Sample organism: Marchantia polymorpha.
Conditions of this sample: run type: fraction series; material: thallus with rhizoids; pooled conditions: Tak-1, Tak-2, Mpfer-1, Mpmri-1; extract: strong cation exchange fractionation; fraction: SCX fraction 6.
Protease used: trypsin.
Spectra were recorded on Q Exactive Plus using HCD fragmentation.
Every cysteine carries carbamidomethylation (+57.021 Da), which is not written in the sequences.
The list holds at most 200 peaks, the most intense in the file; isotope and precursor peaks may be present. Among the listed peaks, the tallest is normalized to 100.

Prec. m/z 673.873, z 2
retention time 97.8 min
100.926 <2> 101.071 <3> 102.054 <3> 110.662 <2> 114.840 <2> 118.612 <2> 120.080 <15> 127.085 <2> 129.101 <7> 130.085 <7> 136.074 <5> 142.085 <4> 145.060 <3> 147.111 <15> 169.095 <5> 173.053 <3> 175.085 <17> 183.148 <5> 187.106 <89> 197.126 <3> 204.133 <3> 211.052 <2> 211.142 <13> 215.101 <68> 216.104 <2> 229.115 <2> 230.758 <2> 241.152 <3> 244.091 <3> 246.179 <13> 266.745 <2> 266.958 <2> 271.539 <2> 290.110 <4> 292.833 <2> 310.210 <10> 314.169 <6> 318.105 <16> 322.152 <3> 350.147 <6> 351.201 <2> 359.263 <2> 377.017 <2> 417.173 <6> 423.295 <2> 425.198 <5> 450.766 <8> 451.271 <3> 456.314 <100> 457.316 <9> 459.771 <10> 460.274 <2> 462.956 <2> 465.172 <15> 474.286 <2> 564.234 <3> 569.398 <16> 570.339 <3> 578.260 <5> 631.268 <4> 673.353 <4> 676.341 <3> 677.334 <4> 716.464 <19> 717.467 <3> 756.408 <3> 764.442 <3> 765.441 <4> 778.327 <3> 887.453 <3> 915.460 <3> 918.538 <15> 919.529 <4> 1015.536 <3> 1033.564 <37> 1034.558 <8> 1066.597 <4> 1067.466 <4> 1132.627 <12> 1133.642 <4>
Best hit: DVVDW(ox)FIPLVK (confidence 90%)
Modified residues: oxidation on W5 | Calculated monoisotopic mass: 1345.7282 Da | Matched intensity: 78% | Bond coverage: 9 of 10 | Observed mass: 1345.731 Da
Fragment assignments: 147.111 is y1 +K, 246.179 is y2 +V, 359.263 is y3 +L, 456.314 is y4 +P, 569.398 is y5 +I, 716.464 is y6 +F, 918.538 is y7 +W(ox), 459.771 is y7++, 1033.564 is y8 +D, 1132.627 is y9 +V, 215.101 is b2 +DV, 314.169 is b3 +V, 631.268 is b5 +DW(ox), 778.327 is b6 +F, 129.101 is y1-H2O, 130.085 is y1-NH3, 187.106 is a2, 183.148 is int. IP-CO, 211.142 is int. IP, 290.110 is int. DW(ox)-CO, 310.210 is int. PLV, 318.105 is int. DW(ox), 322.152 is int. W(ox)F-CO, 350.147 is int. W(ox)F, 417.173 is int. VDW(ox), 423.295 is int. IPLV, 465.172 is int. DW(ox)F, 578.260 is int. DW(ox)FI, 120.080 is imm(F), 216.104 is b2 isotope, 457.316 is y4 isotope, 460.274 is y7++ isotope, 717.467 is y6 isotope, 1034.558 is y8 isotope